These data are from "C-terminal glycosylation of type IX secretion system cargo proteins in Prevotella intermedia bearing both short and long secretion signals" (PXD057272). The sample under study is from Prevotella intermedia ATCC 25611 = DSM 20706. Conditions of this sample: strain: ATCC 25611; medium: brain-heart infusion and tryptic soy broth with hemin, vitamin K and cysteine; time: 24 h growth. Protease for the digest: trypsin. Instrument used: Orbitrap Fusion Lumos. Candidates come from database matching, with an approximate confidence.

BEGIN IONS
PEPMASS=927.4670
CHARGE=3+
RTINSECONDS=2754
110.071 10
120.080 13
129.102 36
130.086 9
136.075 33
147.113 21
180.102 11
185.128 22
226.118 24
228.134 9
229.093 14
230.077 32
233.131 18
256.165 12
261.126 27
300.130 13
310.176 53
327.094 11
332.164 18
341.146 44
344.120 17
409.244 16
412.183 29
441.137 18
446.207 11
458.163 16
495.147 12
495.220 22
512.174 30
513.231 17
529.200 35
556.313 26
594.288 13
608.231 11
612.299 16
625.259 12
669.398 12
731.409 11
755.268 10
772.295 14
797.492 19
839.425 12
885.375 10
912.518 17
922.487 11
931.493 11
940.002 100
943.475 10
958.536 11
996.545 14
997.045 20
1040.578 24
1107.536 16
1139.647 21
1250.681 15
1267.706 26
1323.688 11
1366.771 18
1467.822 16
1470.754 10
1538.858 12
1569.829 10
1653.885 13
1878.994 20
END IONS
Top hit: NDNNALM[Oxidation]IPQDATVQVQDKIFVYK, near certain
Calculated mass: 2779.3851 Da
Mass error: -2.1 ppm
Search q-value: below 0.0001
Precursor neutral mass: 2779.379 Da
Order taken from the database: N1-D2, L6-M7, P9-Q10
Ion assignments: [(120.080, "F immonium"), (129.102, "y1-H2O"), (130.086, "y1-NH3"), (136.075, "Y immonium"), (147.113, "y1"), (185.128, "AL internal"), (226.118, "PQ internal"), (228.134, "VQ internal"), (229.093, "NN internal"), (230.077, "b2"), (233.131, "LM[Oxidation]-CO internal"), (261.126, "LM[Oxidation] internal"), (300.130, "NNA internal"), (310.176, "y2"), (327.094, "b3-NH3"), (332.164, "ALM[Oxidation] internal"), (341.146, "PQD internal"), (344.120, "b3"), (409.244, "y3"), (412.183, "PQDA internal"), (441.137, "b4-NH3"), (446.207, "NALM[Oxidation] internal"), (458.163, "b4"), (512.174, "b5-NH3"), (513.231, "PQDAT internal"), (529.200, "b5"), (556.313, "y4"), (612.299, "PQDATV internal"), (625.259, "b6-NH3"), (669.398, "y5"), (772.295, "b7-NH3"), (797.492, "y6"), (885.375, "b8-NH3"), (912.518, "y7"), (931.493, "y16-NH3 2+"), (940.002, "y16 2+"), (996.545, "y17 2+"), (997.045, "y17 2+ iso1"), (1040.578, "y8"), (1139.647, "y9"), (1250.681, "y10-NH3"), (1267.706, "y10"), (1366.771, "y11"), (1467.822, "y12"), (1538.858, "y13"), (1653.885, "y14"), (1878.994, "y16")]